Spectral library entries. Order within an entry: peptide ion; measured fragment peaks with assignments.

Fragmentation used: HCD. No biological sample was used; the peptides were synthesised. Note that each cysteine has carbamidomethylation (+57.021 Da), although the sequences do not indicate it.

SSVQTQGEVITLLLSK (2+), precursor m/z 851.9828
-----
101.071/2 Q immonium
147.113/5 y(1)
175.071/5 b(2)
211.107/2
212.103/3 int(QT-H2O)
216.134/2 y(2)-H2O
227.175/2 int(LL)
228.134/24 int(VQ)
230.113/7 int(QT)
234.145/25 y(2)
256.129/40 b(3)-H2O
274.140/14 b(3)
291.166/12
315.166/3 int(SVQ)
323.134/2
329.181/3 int(VQT)
340.162/2 int(QTQ-H2O)
341.145/3
342.203/2 int(EVI)
347.229/30 y(3)
357.177/3
358.172/5 int(QTQ)
374.203/4 a(4)
384.188/5 b(4)-H2O
398.168/2
402.198/30 b(4)
440.212/2
450.195/2
457.239/3 int(VQTQ)
460.313/27 y(4)
467.225/7
468.206/4
475.251/2 a(5)
485.235/19 b(5)-H2O
486.219/2 b(5)-NH3
502.261/2
503.246/23 b(5)
520.272/5
527.209/3
573.397/10 y(5)
595.283/5
596.266/3
600.864/2 y(11) 2+
613.292/18 b(6)-H2O
626.277/4
631.304/16 b(6)
642.879/2 y(12)-NH3 2+
643.306/2
648.339/2
651.388/5 y(12) 2+
670.313/3 b(7)-H2O
671.300/2 b(7)-NH3
674.444/30 y(6)
688.326/5 b(7)
697.406/5
697.901/8
706.411/41 y(13)-H2O 2+
707.403/2
715.416/36 y(13) 2+
728.413/2
739.357/2
747.434/4
755.946/13 y(14)-H2O 2+
764.951/19 y(14) 2+
787.529/30 y(7)
799.358/4 b(8)-H2O
799.962/2
817.369/6 b(8)
820.962/2
833.971/7
834.467/16
839.525/2
842.978/63 precursor-H2O 2+
886.597/27 y(8)
898.426/5 b(9)-H2O
899.418/2 b(9)-NH3
916.436/8 b(9)
1011.510/3 b(10)-H2O
1015.640/15 y(9)
1029.521/6 b(10)
1053.576/6
1054.570/9
1072.661/100 y(10)
1112.563/3 b(11)-H2O
1125.615/2
1130.572/2 b(11)
1182.707/3 y(11)-H2O
1183.695/7 y(11)-NH3
1200.720/51 y(11)
1225.643/5 b(12)-H2O
1243.649/3 b(12)
1283.758/3 y(12)-H2O
1290.705/3
1301.767/78 y(12)
1338.728/4 b(13)-H2O
1356.735/5 b(13)
1411.815/2 y(13)-H2O
1412.798/7 y(13)-NH3
1429.826/16 y(13)
1469.820/2 b(14)
-----
Match probability: 0.99